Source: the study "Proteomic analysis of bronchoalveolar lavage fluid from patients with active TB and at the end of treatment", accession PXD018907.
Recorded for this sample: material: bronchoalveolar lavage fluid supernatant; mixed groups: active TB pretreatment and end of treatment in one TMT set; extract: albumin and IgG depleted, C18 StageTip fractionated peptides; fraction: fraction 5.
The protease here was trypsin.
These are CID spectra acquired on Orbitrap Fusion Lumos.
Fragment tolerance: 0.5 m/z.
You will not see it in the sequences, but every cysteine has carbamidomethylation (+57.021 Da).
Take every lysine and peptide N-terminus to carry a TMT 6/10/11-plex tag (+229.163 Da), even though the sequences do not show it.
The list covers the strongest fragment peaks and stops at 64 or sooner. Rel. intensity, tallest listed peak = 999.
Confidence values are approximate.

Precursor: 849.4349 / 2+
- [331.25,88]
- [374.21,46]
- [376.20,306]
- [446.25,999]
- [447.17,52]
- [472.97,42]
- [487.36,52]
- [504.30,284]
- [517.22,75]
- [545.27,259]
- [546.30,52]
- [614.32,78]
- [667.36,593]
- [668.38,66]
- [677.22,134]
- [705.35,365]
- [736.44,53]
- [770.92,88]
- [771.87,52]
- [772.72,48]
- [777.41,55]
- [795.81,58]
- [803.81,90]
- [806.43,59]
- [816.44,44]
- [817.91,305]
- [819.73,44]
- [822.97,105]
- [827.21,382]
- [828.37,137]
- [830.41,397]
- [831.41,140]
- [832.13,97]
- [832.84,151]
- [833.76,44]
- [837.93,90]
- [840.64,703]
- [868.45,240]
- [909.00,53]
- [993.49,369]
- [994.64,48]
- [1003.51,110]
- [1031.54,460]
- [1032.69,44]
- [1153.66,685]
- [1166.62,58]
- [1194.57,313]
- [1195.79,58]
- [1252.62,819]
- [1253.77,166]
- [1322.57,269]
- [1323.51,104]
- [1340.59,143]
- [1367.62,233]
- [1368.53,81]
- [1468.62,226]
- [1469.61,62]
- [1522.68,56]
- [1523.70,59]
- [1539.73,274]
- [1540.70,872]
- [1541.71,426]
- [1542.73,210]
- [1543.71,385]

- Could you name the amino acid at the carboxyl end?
  That is lysine (K).

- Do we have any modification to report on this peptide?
  None.

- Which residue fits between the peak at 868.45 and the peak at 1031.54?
  The match is tyrosine (Y): gap 163.09, residue mass 163.06.

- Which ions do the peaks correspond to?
  446.25: b2, 1252.62: y7, 840.64: precursor-H2O 2+, 1153.66: y6, 667.36: y3, 1031.54: b6, 830.41: y4, 993.49: y5, 705.35: b4, 1194.57: b7, 376.20: y1, 504.30: y2, 1322.57: b8, 545.27: b3, 868.45: b5, 1367.62: y8, 1253.77: y7 isotope, 831.41: y4 isotope, 1323.51: b8 isotope, 331.25: b1, 1368.53: y8 isotope, 517.22: a3, 668.38: y3 isotope, 447.17: b2 isotope, 487.36: y2-NH3, 546.30: b3 isotope, 994.64: y5 isotope, 1032.69: b6 isotope

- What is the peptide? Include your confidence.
  TDVCYYYQK, probability 0.99

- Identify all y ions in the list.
  y1, y2, y3, y4, y5, y6, y7 and y8.

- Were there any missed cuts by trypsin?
  No missed sites.

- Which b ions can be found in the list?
  b1, b2, b3, b4, b5, b6, b7 and b8.